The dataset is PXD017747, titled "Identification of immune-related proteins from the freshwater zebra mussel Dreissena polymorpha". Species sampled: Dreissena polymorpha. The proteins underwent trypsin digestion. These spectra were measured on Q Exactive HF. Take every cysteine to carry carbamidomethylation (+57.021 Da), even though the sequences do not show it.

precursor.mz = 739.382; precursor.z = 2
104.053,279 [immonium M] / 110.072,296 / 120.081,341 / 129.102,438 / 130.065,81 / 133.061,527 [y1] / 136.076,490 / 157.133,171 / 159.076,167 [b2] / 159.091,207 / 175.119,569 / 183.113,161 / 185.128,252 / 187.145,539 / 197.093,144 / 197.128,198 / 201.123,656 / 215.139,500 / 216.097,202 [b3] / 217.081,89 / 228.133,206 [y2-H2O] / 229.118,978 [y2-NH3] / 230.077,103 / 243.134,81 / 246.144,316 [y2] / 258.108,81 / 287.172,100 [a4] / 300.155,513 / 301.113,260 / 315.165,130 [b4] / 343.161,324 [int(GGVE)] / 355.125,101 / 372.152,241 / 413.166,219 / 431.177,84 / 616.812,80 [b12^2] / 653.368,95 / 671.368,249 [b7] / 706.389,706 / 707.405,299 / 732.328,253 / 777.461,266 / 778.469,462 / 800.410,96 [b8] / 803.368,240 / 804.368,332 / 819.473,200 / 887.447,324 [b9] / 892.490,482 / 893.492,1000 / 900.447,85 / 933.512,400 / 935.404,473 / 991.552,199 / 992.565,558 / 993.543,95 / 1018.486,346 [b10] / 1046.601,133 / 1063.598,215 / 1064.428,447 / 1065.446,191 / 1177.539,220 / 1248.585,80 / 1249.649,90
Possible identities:
* TGGVEKVESMLTLN	very high
Molecular formula: C62H108N16O23S; Share of listed intensity explained: 23%; Bond coverage: 9 of 13; Protein's organism: Dreissena polymorpha; Precursor neutral mass: 1476.749 Da; Residues whose order the peaks leave open: T1-G2, E5-V7, L11-T12